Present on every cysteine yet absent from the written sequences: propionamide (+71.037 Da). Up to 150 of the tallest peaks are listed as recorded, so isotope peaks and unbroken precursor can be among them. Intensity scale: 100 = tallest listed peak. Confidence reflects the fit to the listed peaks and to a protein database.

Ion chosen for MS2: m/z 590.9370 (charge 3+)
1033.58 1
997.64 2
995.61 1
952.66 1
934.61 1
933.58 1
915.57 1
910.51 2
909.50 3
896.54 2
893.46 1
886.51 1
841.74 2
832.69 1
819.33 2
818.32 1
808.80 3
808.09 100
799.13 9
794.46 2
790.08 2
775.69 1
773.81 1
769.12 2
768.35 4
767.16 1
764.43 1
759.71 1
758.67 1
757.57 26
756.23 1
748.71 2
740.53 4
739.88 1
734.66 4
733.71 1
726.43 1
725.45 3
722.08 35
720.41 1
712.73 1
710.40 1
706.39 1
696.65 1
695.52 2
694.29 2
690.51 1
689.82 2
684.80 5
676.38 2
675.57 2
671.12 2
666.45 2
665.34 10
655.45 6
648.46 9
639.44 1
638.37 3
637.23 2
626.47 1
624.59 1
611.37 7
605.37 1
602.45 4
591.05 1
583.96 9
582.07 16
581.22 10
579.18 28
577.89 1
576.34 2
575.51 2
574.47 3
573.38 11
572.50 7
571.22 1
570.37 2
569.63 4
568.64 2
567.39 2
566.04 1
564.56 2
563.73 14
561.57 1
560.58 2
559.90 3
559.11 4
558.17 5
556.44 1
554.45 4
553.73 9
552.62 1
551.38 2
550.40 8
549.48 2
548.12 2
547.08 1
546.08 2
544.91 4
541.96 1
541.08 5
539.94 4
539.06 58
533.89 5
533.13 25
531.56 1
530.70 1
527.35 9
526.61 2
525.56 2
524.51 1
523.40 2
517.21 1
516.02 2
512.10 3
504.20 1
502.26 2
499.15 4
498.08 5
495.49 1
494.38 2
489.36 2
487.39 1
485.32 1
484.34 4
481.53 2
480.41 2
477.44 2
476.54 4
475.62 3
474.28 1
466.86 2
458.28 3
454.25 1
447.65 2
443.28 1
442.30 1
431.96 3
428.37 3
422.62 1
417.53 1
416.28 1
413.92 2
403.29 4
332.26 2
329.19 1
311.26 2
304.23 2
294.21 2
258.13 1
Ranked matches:
* GVTAM[+15.9949]ETRDEDFVER | firm
Intensity explained: 45%
Bonds covered: 10 of 14
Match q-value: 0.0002
Observed mass: 1769.789 Da
Stretches of unproven order: G1-V2, T7-R8, V13-R15
Identified fragments:
- y(3), 403.29
- y(4), 550.40
- y(5), 665.34
- y(6), 794.46
- y(7), 909.50
- y(9)^2+, 583.96
- y(10)^2+, 648.46
- y(11)^2+, 722.08
- y(12)^2+, 757.57
- y(13)^2+, 808.09
- y(13)^3+, 539.06
- b(9)^2+, 489.36
- b(10)^2+, 553.73
- b(11)^2+, 611.37
- b(12)^2+, 684.80
- b(14)^2+ or y(13)-H2O^2+, 799.13
- y(4) M+1, 551.38
- y(5) M+1, 666.45
- y(7) M+1, 910.51

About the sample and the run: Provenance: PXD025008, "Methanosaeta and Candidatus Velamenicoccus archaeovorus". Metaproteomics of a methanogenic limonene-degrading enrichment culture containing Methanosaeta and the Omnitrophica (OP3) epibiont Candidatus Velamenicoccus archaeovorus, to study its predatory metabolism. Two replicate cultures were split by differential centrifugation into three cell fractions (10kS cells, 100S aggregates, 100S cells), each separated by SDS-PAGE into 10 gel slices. The sample: run type: fraction series; organism: Methanosaeta and Candidatus Velamenicoccus archaeovorus (enrichment culture); material: cells; medium: methanogenic medium with limonene as carbon source; extract: 10 000 S pellet (10kS cells); fraction: gel slice 04. The sample was digested using trypsin. Acquisition details: instrument LTQ Orbitrap Velos, fragmentation CID. Fragment tolerance: 0.5 m/z.